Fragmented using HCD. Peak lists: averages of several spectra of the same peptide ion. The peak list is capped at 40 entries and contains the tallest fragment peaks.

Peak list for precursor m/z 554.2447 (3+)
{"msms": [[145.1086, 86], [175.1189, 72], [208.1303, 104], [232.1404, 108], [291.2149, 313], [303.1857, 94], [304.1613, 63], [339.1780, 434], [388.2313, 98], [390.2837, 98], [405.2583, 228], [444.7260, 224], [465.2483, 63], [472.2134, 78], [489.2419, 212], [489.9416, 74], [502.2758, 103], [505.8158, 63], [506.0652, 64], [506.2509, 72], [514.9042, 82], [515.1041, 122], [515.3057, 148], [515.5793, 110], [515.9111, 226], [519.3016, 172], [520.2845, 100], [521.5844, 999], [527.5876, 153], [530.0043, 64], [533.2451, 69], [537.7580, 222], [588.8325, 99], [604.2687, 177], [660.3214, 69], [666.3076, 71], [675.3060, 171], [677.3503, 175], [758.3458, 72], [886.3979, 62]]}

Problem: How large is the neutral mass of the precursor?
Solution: 1659.712 Da. Working: subtract the proton mass 1.00728 from the m/z, then multiply by 3.

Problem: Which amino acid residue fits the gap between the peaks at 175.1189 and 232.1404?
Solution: The spacing of 57.0215 matches glycine (G), whose residue mass is 57.0215.

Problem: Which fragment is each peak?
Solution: 175.1189 is y1; 232.1404 is y2; 489.2419 is y4; 604.2687 is y5; 675.3060 is y6; 208.1303 is b2^2; 677.3503 is b4; 339.1780 is b4^2; 472.2134 is y4-NH3; 758.3458 is y7-H3PO4; 886.3979 is y8-H3PO4; 660.3214 is b4-NH3; 444.7260 is b6-H3PO4^2; 537.7580 is b8-H3PO4^2; 666.3076 is b10-H3PO4^2; 521.5844 is parent-H3PO4^3; 145.1086 is tag ion

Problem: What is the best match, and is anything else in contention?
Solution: (+144.10)-NRFDQT(+79.97)ADQEGR, 99%